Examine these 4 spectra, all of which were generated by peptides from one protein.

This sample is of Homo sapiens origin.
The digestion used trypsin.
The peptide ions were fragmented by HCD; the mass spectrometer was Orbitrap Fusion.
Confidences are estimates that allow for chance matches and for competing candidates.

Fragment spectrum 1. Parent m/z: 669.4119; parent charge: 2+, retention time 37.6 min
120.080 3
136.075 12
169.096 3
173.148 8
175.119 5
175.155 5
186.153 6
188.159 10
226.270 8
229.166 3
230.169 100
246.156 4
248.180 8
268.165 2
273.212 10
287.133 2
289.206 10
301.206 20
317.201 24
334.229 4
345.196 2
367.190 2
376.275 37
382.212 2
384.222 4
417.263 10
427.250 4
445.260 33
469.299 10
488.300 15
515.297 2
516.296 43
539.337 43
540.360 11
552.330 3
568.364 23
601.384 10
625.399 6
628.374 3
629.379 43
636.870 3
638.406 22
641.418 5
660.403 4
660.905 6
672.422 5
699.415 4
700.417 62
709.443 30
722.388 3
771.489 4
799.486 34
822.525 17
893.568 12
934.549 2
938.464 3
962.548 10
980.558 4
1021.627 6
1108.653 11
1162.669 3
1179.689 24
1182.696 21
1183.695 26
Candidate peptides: {"[TMT6plex]-SQALAVYK[TMT6plex]": 0.99}
Peak labels: y1 376.28, y2 539.34, y3 638.41, y4 709.44, y5 822.53, y6 893.57, y7 1021.63, b1 317.20, b2 445.26, b3 516.30, b4 629.38, b5 700.42, b6 799.49, b7 962.55, b2-H2O 427.25, a1 289.21, a2 417.26, a3 488.30, a4 601.38, a5 672.42, a6 771.49, a7 934.55, precursor-H2O(2+) 660.40, precursor-NH3(2+) 660.91, internal-QALA 384.22, imm Y 136.08, cleaved tag 230.17

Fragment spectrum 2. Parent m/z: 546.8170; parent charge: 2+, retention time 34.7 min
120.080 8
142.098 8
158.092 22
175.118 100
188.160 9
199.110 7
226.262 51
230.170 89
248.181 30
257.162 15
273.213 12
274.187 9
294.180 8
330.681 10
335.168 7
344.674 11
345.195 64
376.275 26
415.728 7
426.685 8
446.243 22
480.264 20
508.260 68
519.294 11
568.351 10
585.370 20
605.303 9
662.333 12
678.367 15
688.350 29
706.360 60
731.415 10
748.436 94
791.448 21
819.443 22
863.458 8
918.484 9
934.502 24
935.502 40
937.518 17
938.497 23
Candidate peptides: {"[TMT6plex]-DYPTLVR": 0.99}
Peak labels: y1 175.12, y2 274.19, y5 585.37, y6 748.44, b1 345.20, b2 508.26, b3 605.30, b4 706.36, b5 819.44, y1-NH3 158.09, y2-NH3 257.16, y5-NH3 568.35, y6-NH3 731.42, b4-H2O 688.35, a2 480.26, a4 678.37, a5 791.45, cleaved tag 230.17

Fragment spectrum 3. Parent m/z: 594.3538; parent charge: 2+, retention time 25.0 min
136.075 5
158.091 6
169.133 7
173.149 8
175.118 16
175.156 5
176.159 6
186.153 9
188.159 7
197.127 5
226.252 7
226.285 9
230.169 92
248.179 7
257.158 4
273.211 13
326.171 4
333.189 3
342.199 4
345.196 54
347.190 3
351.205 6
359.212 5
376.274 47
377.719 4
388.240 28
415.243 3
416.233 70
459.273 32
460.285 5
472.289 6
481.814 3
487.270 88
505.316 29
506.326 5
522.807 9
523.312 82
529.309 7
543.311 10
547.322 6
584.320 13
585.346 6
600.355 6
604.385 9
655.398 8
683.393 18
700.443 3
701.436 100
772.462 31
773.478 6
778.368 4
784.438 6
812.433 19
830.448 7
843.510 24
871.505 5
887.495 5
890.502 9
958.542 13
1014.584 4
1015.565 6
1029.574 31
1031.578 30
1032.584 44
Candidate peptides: {"[TMT6plex]-DAAPVEK[TMT6plex]": 0.99}
Peak labels: y1 376.27, y2 505.32, y3 604.39, y4 701.44, y6 843.51, b1 345.20, b2 416.23, b3 487.27, b4 584.32, b5 683.39, b6 812.43, a2 388.24, a3 459.27, a5 655.40, a6 784.44, precursor-H2O(2+) 585.35, internal-PV-CO 169.13, internal-PV 197.13, internal-PVE 326.17, cleaved tag 230.17

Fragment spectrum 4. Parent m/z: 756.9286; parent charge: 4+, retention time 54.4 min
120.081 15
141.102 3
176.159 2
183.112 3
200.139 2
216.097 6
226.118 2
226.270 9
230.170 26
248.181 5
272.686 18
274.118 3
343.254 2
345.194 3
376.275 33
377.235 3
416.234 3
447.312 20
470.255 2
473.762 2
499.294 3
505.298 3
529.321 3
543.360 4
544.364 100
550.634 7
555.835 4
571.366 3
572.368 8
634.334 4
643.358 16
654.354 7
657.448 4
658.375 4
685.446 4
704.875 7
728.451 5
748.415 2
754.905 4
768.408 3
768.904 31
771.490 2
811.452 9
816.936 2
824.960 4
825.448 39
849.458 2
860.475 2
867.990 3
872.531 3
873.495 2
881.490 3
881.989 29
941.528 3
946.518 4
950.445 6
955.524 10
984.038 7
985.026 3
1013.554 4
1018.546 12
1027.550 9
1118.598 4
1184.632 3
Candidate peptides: {"[TMT6plex]-FQESNDK[TMT6plex]TQLIFGSVTNIPAK[TMT6plex]": 0.99}
Peak labels: y1 376.28, y2 447.31, y3 544.36, y3(2+) 272.69, y4 657.45, y5 771.49, y6 872.53, b1 377.24, b2 505.30, b3 634.33, b6 950.45, b7(2+) 654.35, b8(2+) 704.88, b9(2+) 768.90, b10(2+) 825.45, b11(2+) 881.99, b12(2+) 955.52, b13(2+) 984.04, b14(2+) 1027.55, b17(2+) 1184.63, b10-NH3(2+) 816.94, b12-H2O(2+) 946.52, b14-H2O(2+) 1018.55, b16-H2O(2+) 1118.60, internal-TN 216.10, imm F 120.08, cleaved tag 230.17

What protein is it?
Anaphase-promoting complex subunit 1 (ANAPC1, Q9H1A4).